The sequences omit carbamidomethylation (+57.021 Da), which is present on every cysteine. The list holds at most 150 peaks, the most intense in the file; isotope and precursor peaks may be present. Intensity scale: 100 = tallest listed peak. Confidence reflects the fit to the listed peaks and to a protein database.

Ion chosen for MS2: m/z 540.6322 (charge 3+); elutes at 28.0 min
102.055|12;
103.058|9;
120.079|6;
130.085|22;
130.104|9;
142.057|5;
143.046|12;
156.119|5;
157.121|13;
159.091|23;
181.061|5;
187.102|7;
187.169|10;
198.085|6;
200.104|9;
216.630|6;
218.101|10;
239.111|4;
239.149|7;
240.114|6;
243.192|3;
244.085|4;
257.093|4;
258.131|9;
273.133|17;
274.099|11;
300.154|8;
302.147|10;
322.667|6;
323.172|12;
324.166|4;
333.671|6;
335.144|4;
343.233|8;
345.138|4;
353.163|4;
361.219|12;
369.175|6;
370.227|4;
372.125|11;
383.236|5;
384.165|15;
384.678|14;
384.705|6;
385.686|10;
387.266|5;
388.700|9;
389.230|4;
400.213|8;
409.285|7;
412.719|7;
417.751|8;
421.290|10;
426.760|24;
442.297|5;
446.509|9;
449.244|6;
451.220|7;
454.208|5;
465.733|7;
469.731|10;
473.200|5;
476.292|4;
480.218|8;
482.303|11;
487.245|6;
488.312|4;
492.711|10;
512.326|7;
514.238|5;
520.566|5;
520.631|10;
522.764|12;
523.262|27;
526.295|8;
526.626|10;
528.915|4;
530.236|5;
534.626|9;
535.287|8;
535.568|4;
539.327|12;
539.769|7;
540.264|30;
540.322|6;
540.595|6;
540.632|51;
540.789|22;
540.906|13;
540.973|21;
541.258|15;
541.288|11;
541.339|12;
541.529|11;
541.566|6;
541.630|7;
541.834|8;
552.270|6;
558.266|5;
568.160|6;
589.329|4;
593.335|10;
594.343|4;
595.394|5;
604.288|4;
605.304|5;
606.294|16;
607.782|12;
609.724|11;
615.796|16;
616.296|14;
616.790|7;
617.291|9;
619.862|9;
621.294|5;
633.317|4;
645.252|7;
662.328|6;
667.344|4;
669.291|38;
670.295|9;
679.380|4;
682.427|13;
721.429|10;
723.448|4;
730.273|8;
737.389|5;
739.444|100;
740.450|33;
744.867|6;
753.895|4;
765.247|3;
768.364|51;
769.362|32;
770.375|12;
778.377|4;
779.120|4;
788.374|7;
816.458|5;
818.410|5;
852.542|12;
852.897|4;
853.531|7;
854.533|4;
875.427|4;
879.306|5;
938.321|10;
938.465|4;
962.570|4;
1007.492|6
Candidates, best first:
1) [Carbamyl]-TTHTGQVLGSLVHVK (moderate)
Labelled peaks:
y3 +HVK: 383.236
y4 +V: 482.303
y5 +L: 595.394
y6 +S: 682.427
y7 +G: 739.444
y7^2+: 370.227
y8 +L: 852.542
y8^2+: 426.760
y9^2+ +V: 476.292
b6: 669.291
b6^2+: 335.144
b7 +V: 768.364
b7^2+: 384.678
b9 +LG: 938.465
b9^2+: 469.731
b14^2+: 737.389
y1-NH3: 130.085
y7-H2O: 721.429
y7-H2O^2+: 361.219
y13-NH3^2+: 679.380
b10-H2O: 1007.492
precursor-H2O^3+: 534.626
precursor^3+: 540.632
b6 iso1: 670.295
y7 iso1: 740.450
b7 iso1: 769.362

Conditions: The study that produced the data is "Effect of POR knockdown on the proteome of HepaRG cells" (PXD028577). The sample material stems from Homo sapiens. The sample: strain: HepaRG; material: differentiated HepaRG cells; genotype: vector control. Proteolysis: trypsin. Mass spectrometer: 6550 iFunnel Q-TOF LC/MS.